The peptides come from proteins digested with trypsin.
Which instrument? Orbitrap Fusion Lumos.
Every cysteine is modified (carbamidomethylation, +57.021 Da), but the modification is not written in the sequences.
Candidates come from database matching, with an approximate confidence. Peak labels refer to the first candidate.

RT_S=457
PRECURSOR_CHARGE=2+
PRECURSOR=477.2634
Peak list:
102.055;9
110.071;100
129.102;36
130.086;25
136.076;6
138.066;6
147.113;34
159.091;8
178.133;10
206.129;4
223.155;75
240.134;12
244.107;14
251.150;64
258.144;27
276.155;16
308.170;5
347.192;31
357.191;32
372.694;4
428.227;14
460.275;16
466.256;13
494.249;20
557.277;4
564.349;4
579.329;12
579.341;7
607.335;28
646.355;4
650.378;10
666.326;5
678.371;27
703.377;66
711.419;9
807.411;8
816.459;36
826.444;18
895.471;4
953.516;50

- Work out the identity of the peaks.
  y1 147.113 | y2 276.155 | y3 347.192 | y4 460.275 | y5 646.355 | y6 703.377 | y7 816.459 | b2 251.150 | b3 308.170 | b4 494.249 | b5 607.335 | b6 678.371 | b7 807.411 | y1-18 129.102 | y1-17 130.086 | y2-18 258.144 | a2 223.155 | a4 466.256 | a5 579.341 | a6 650.378 | parent 953.516 | internal GW 244.107 | internal LGW 357.191 | internal GWLA 428.227 | immonium E 102.055 | immonium H 110.071 | immonium W 159.091

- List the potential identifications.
  1. HLGWLAEK (near certain, 99%)

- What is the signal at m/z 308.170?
  The peak at m/z 308.170 is b3: the first 3 residues (HLG), charge 1+.

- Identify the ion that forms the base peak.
  m/z 110.071 corresponds to immonium H, i.e. the immonium ion of histidine.

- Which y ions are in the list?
  y1, y2, y3, y4, y5, y6 and y7.

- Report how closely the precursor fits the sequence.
  The calculated value is m/z 477.2638, and the resulting error is -0.8 ppm.